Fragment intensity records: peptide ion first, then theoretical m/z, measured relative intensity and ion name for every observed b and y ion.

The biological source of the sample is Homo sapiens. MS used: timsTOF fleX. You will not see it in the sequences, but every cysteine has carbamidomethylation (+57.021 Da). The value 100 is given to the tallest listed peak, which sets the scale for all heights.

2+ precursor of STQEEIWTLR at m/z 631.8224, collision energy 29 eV
446.188 26 b4+
575.231 76 b5+
575.330 100 y4+
688.315 10 b6+
688.414 43 y5+
817.457 57 y6+
946.499 35 y7+
1074.558 10 y8+

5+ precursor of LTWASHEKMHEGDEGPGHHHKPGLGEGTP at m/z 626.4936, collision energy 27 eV
401.218 96 b3+
428.232 69 y9++
460.204 88 y5+
472.255 24 b4+
611.295 90 b10++
662.331 54 y13++
675.817 76 b11++
696.346 43 b6+
704.327 61 b12++
739.368 11 y15++
761.841 60 b13++
803.890 59 y16++
825.389 73 b7+
826.362 95 b14++
854.873 51 b15++
855.457 43 y9+
889.914 82 y18++
903.399 86 b16++
931.910 78 b17++
953.484 72 b8+
954.435 82 y19++
992.516 31 y10+
1000.439 100 b18++

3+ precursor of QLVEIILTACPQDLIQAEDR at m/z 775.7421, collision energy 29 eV
290.146 52 y2+
490.226 22 y4+
592.799 100 y10++
618.284 46 y5+
672.814 93 y11++
696.429 9 b6+
708.333 85 y12++
731.368 50 y6+
758.857 70 y13++
809.513 28 b7+
815.399 74 y14++
844.452 39 y7+
871.941 24 y15++
910.561 51 b8+
959.479 41 y8+
981.598 19 b9+
993.004 60 y17++
1087.538 10 y9+
1141.629 21 b10+
1184.591 25 y10+

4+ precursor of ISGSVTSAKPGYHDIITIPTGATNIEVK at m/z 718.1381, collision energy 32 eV
515.282 75 y10++
545.293 70 b6+
571.824 100 y11++
622.348 24 y12++
703.362 68 b8+
774.436 86 y7+
831.457 35 y8+
864.452 62 b17++
920.994 55 b18++
971.518 20 y18++
1029.557 68 y10+
1142.642 52 y11+

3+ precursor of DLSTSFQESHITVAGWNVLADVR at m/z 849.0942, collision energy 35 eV
316.150 53 b3+
460.251 59 y4+
573.336 36 y5+
600.330 74 y11++
672.404 56 y6+
673.815 100 b12++
707.396 51 y13++
775.926 28 y14++
786.447 21 y7+
819.442 79 y15++
937.439 11 b17++
947.992 8 y17++
972.526 8 y8+
986.974 46 b18++
1021.526 37 y18++
1029.548 8 y9+
1065.042 53 y19++
1115.566 54 y20++
1159.082 42 y21++
1300.701 9 y12+

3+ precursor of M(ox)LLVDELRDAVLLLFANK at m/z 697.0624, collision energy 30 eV
332.193 7 y3+
374.211 72 b3+
473.279 38 b4+
479.261 7 y4+
586.803 46 b10++
592.345 45 y5+
636.337 24 b11++
686.919 43 y12++
692.879 68 b12++
705.429 32 y6+
717.349 28 b6+
749.421 18 b13++
805.963 64 b14++
808.954 53 y14++
818.513 37 y7+
858.488 71 y15++
915.016 76 b16++
915.030 100 y16++
917.582 26 y8+
971.572 45 y17++

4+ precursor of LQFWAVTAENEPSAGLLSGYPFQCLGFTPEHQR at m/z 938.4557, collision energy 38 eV
242.150 76 b2+
389.218 97 b3+
457.728 12 y7++
575.298 73 b4+
646.335 26 b5+
666.332 100 y5+
745.403 59 b6+
767.379 67 y6+
808.886 90 y13++
846.451 31 b7+
918.928 77 y15++
962.444 55 y16++
971.469 38 y8+
1018.986 73 y17++
1046.531 24 b9+
1084.553 33 y9+
1104.039 74 y19++
1183.073 65 y21++
1231.600 65 y22++
1289.616 56 b11+
1386.669 63 b12+